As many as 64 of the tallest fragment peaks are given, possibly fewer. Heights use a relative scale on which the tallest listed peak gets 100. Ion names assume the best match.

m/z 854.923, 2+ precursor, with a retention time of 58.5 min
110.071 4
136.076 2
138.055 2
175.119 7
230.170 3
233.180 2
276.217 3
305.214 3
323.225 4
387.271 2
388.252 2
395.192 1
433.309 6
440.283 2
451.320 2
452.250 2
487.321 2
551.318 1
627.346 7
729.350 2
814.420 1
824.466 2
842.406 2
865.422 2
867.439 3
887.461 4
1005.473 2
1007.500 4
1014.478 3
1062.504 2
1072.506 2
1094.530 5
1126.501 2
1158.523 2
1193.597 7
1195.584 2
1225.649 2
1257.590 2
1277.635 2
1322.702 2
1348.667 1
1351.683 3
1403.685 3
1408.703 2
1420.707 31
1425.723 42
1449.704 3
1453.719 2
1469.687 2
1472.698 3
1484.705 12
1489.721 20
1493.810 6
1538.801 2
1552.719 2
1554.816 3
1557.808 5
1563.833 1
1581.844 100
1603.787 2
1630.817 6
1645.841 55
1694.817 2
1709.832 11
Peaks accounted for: [(175.119, "y1+"), (387.271, "y3+"), (867.439, "y7+"), (1014.478, "y8+"), (1158.523, "y10+"), (1257.590, "y11+"), (452.250, "b1+"), (551.318, "b2+"), (842.406, "b5+"), (1005.473, "b6+"), (1007.500, "y9-CH4SO+"), (1094.530, "y10-CH4SO+"), (1193.597, "y11-CH4SO+"), (487.321, "b2-CH4SO+"), (1072.506, "b7-CH4SO+"), (136.076, "Imm-Y"), (305.214, "tag ion")]
Sequence: (tmtpro)-M(ox)VSGM(ox)YMGELVR
Match confidence: 90%
Calculated mass: 1707.8319 Da
Bond coverage: 7 of 11
Protein: Hexokinase-1 (Hk1, P05708)
Position in protein: 296-307
Protein's organism: Rattus norvegicus
Stretches of unproven order: S3-G4, M7-E9, L10-V11

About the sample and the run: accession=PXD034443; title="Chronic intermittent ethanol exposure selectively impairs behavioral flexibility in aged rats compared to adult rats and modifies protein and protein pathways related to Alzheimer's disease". organism=Rattus norvegicus. Recorded for this sample: material: hippocampus; time: young adult (8 weeks old at start); tmt mix: ethanol gavage and water gavage rats; fraction: 23. Protein digestion was performed with trypsin. The spectra were recorded on Q Exactive HF.